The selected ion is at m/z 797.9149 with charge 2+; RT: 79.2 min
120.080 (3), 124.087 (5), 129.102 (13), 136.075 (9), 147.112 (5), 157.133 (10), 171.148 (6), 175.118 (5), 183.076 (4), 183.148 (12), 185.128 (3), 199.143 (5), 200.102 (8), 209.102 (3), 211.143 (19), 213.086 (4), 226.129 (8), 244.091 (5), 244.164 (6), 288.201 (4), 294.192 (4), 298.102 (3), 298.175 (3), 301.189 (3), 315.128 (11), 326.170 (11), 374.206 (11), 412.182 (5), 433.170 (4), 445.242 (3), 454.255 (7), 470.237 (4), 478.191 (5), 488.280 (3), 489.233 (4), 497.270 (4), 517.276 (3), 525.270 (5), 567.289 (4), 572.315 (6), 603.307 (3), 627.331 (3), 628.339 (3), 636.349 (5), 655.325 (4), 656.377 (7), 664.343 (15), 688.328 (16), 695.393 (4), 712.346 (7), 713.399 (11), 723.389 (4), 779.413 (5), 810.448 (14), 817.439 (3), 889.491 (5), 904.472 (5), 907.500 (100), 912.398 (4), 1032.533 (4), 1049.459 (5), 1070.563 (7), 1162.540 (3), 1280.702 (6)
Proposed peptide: AQDPLYPPGPPAFPK
Confidence: firm
Elemental formula: C77H111N17O20
Mass error: -2.4 ppm
Share of listed intensity explained: 67%
Bond coverage: 10 of 14
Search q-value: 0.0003
Precursor neutral mass: 1593.815 Da
Residues the ladder does not order: A1-Q2, P10-F13
Labelled peaks:
120.080 3 imm(F)
124.087 5 ?
129.102 13 y1-H2O
136.075 9 imm(Y)
147.112 5 y1
157.133 10 ?
171.148 6 ?
175.118 5 ?
183.076 4 b2-NH3
183.148 12 int PL-CO
185.128 3 ?
199.143 5 ?
200.102 8 b2
209.102 3 ?
211.143 19 int PL
213.086 4 int DP
226.129 8 ?
244.091 5 int QD
244.164 6 y2
288.201 4 ?
294.192 4 ?
298.102 3 b3-NH3
298.175 3 ?
301.189 3 ?
315.128 11 b3
326.170 11 int DPL
374.206 11 y3-NH3
412.182 5 b4
433.170 4 ?
445.242 3 y4-NH3
454.255 7 y9^2+
470.237 4 ?
478.191 5 ?
488.280 3 ?
489.233 4 int DPLY
497.270 4 a5
517.276 3 int PPGPPA
525.270 5 b5
567.289 4 int PGPPAF
572.315 6 ?
603.307 3 ?
627.331 3 ?
628.339 3 ?
636.349 5 ?
655.325 4 ?
656.377 7 y6
664.343 15 ?
688.328 16 b6
695.393 4 ?
712.346 7 ?
713.399 11 y7
723.389 4 ?
779.413 5 ?
810.448 14 y8
817.439 3 ?
889.491 5 ?
904.472 5 ?
907.500 100 y9
912.398 4 ?
1032.533 4 ?
1049.459 5 ?
1070.563 7 y10
1162.540 3 ?
1280.702 6 y12

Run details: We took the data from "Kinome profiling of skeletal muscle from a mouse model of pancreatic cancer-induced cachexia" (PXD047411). The biological material was derived from Mus musculus. Quadriceps lysate (1 mg protein) enriched on multiplexed kinase inhibitor beads, then reduced, alkylated and digested with trypsin; C18 cleanup; nanoLC C18 120-min gradient; Orbitrap data-dependent acquisition with HCD. The sample: strain: C57BL/6J; material: quadriceps muscle; extract: multiplexed kinase inhibitor bead enrichment. The proteins had been digested by trypsin. Data were collected with HCD fragmentation on Q Exactive HF.